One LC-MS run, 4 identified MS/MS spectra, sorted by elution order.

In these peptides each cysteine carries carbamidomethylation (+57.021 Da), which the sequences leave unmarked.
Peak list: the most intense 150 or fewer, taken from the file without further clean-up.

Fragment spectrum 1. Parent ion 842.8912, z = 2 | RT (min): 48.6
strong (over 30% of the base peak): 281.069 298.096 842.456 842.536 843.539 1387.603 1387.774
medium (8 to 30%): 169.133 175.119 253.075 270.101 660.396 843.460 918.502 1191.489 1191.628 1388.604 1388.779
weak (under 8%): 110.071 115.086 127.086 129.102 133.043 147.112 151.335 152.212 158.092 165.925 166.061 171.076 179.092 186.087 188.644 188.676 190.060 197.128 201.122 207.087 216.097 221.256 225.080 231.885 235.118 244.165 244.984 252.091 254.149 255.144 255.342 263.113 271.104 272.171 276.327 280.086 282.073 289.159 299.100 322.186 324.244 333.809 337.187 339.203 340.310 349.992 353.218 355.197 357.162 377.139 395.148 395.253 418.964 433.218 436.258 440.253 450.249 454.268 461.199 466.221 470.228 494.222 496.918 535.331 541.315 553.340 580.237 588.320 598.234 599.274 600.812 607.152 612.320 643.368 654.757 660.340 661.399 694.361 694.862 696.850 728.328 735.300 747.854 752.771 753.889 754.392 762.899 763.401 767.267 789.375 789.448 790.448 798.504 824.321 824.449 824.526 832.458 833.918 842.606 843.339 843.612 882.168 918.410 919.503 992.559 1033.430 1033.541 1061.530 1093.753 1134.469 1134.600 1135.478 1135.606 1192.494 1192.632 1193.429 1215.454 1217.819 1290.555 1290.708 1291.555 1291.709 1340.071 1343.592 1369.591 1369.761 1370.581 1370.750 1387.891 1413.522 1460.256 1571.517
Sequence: CHPVGTDEEPLQFR
Confidence: 90%
Formula: C72H109N21O24S
Share of listed intensity explained: 20%
Precursor neutral mass: 1683.768 Da
Peak annotations: 110.07 is immonium H, 133.04 is a1, 158.09 is y1-NH3, 175.12 is y1, 254.15 is internal-PVG, 270.10 is a2, 271.10 is a2 isotope, 280.09 is b2-H2O, 298.10 is b2, 299.10 is b2 isotope, 322.19 is y2, 339.20 is internal-PLQ, 355.20 is internal-PVGT, 377.14 is b3-H2O, 395.15 is b3, 433.22 is y3-NH3, 450.25 is y3, 466.22 is a4, 494.22 is b4

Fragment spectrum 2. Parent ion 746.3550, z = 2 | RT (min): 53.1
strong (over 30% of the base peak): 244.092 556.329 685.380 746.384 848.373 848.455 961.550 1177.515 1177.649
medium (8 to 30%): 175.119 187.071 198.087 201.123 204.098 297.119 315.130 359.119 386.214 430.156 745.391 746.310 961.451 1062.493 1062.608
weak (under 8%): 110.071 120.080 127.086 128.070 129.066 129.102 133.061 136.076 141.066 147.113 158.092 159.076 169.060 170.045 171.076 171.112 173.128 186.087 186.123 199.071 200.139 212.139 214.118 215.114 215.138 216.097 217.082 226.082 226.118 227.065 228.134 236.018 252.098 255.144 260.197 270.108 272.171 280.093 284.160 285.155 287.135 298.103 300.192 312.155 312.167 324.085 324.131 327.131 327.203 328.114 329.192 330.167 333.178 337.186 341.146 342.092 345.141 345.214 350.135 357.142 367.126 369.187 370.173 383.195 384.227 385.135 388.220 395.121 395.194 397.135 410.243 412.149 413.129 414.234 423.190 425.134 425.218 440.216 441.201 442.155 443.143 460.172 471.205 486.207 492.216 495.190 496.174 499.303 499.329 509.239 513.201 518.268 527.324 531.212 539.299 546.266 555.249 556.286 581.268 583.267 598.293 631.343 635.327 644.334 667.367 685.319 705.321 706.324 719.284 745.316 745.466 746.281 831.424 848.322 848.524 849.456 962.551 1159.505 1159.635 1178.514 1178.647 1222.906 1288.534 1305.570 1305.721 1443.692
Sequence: AN(deam)QDTIYEGIGGPR
Confidence: 90%
Not ruled out: ANQ(deam)DTIYEGIGGPR (10%)
Formula: C63H98N18O24
Share of listed intensity explained: 18%
Precursor neutral mass: 1490.695 Da
Peak annotations for the leading candidate: 136.08 is immonium Y, 158.09 is y1-NH3, 159.08 is a2, 169.06 is b2-H2O, 170.05 is b2-NH3, 175.12 is y1, 187.07 is b2, 228.13 is internal-GIG, 255.14 is y2-NH3, 272.17 is y2, 285.16 is internal-GIGG, 287.14 is a3, 297.12 is b3-H2O, 298.10 is b3-NH3, 312.16 is internal-DTI-H2O, 312.17 is y3-NH3, 315.13 is b3, 327.13 is internal-QDT-H2O, 329.19 is y3, 330.17 is internal-DTI, 345.14 is internal-QDT, 350.14 is internal-YEG, 359.12 is internal-N(deam)QD, 369.19 is y4-NH3, 386.21 is y4, 412.15 is b4-H2O, 413.13 is b4-NH3, 430.16 is b4, 499.30 is y5

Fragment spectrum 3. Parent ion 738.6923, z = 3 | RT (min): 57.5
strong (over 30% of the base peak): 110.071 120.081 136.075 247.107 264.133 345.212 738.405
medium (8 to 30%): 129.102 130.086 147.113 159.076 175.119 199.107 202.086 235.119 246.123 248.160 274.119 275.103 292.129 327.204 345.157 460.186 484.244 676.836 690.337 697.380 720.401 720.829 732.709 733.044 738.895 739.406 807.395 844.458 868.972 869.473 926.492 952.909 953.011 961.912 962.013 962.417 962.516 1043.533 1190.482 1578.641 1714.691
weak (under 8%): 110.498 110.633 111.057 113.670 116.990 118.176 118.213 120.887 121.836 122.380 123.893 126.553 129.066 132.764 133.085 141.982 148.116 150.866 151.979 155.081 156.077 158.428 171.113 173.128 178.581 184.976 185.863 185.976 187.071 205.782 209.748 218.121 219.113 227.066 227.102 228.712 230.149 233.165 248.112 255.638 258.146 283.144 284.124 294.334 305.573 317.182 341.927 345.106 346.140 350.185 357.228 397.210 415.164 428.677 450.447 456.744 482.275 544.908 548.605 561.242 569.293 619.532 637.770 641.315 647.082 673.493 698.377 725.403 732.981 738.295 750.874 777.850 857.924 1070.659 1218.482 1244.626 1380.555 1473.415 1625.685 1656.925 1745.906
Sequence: QYADTVRPEFYFNTHPTK
Confidence: 90%
Formula: C102H144N26O30
Share of listed intensity explained: 33%
Precursor neutral mass: 2213.055 Da
Peak annotations: 110.07 is immonium H, 120.08 is immonium F, 129.10 is y1-H2O, 130.09 is y1-NH3, 136.08 is immonium Y, 147.11 is y1, 148.12 is y1 isotope, 230.15 is y2-H2O, 248.16 is y2, 264.13 is a2, 274.12 is b2-H2O, 275.10 is b2-NH3, 292.13 is b2, 327.20 is y3-H2O, 345.16 is b3-H2O, 345.21 is y3, 346.14 is b3-NH3, 460.19 is b4-H2O, 482.28 is y4

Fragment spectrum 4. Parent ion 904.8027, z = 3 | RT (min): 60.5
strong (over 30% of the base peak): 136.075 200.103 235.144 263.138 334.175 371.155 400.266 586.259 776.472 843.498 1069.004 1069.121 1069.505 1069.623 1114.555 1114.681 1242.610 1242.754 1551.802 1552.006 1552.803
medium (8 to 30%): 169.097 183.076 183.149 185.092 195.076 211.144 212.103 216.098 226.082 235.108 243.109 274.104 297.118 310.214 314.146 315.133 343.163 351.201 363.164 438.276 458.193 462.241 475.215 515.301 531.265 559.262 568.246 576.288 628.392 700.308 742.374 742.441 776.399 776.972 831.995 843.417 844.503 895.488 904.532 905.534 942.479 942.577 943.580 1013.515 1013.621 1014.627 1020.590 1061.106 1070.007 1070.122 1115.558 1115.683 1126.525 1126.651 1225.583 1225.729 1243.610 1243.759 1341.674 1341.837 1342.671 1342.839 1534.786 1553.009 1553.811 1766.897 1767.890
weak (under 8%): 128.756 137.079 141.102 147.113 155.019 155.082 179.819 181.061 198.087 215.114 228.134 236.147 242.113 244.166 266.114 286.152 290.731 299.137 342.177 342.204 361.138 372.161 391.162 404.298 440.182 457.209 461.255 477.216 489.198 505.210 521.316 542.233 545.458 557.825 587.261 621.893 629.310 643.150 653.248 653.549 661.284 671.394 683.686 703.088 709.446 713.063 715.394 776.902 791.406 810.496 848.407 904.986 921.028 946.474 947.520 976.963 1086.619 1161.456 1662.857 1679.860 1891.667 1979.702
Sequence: VYAQNPSGESQPLVQTAVTNIDRPK
Confidence: 90%
Formula: C117H190N34O40
Share of listed intensity explained: 24%
Precursor neutral mass: 2711.386 Da
Peak annotations: 136.08 is immonium Y, 137.08 is immonium Y isotope, 147.11 is y1, 235.14 is a2, 236.15 is a2 isotope, 242.11 is internal-PSG, 244.17 is y2, 263.14 is b2, 274.10 is internal-SGE, 299.14 is internal-NPS, 310.21 is internal-PLV, 314.15 is internal-AQN, 334.18 is b3, 343.16 is internal-NID, 361.14 is internal-SGES, 363.16 is internal-YAQ, 371.16 is internal-PSGE, 372.16 is internal-PSGE isotope, 400.27 is y3, 462.24 is b4, 515.30 is y4, 557.83 is y10++, 559.26 is b5-NH3, 576.29 is b5

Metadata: The sample analysed here came from Homo sapiens. Experimental condition: clinical group: histologically normal; time: adult; material: colon; extract: SDS-PAGE gel protein fractionation; method: gel fractionation, LTQ Orbitrap Elite; fraction: 04. The fragmentation method was HCD.